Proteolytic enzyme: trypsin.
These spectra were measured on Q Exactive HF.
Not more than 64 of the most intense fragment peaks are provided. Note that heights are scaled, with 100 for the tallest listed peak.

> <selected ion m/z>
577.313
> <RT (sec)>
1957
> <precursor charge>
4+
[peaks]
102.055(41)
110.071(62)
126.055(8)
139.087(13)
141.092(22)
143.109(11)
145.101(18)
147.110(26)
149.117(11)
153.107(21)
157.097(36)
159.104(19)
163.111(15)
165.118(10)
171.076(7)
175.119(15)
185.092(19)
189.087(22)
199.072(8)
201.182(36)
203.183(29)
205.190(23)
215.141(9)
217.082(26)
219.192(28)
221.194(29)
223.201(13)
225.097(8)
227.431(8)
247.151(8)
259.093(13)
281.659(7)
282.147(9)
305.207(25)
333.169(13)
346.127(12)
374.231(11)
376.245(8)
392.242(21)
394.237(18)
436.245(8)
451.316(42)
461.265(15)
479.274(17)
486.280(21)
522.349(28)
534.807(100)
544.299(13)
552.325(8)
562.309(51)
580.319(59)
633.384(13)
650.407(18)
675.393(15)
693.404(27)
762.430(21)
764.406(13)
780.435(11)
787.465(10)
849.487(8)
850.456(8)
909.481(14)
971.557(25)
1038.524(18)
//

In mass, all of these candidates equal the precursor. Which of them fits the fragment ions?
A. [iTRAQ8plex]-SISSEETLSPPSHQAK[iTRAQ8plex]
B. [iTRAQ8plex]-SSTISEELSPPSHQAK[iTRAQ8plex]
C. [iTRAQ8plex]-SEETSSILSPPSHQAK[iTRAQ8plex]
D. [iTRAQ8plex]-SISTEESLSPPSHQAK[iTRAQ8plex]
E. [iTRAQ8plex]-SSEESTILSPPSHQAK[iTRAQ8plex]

Option: B; peptide: [iTRAQ8plex]-SSTISEELSPPSHQAK[iTRAQ8plex].

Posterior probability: 0.99
Ion assignments:
102.055	immonium E
110.071	immonium H
157.097	int(SP-CO)
171.076	int(ST-H2O)
185.092	int(SP)
189.087	int(ST)
199.072	int(SE-H2O)
217.082	int(SE)
225.097	int(SH)
259.093	int(EE)
392.242	b1
394.237	y4^2+
451.316	y1
461.265	b2-H2O
479.274	b2
486.280	y6^2+
522.349	y2
534.807	y7^2+
552.325	a3
562.309	b3-H2O
580.319	b3
633.384	y3-NH3
650.407	y3
675.393	b4-H2O
693.404	b4
762.430	b5-H2O
780.435	b5
787.465	y4
909.481	b6
971.557	y6
1038.524	b7